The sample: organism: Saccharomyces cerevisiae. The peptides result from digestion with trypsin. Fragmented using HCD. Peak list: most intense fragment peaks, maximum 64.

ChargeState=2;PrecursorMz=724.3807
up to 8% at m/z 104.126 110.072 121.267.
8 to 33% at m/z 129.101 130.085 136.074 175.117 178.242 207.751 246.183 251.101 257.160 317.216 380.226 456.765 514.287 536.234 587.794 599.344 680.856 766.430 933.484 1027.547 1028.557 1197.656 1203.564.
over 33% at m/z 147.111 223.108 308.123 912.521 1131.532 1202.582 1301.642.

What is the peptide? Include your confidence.
SYGLDPNRIDAVK, probability 0.99

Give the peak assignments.
- 129.101: y1-H2O
- 130.085: y1-NH3
- 136.074: immonium Y
- 147.111: y1
- 223.108: a2
- 246.183: y2
- 251.101: b2
- 308.123: b3
- 317.216: y3
- 456.765: y8²⁺
- 514.287: y9²⁺
- 536.234: b5
- 680.856: y12²⁺
- 912.521: y8
- 1027.547: y9
- 1028.557: y9 isotope
- 1131.532: b10
- 1197.656: y11
- 1202.582: b11
- 1301.642: b12

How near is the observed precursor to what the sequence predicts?
The error is +0.1 ppm relative to the theoretical m/z of 724.3806.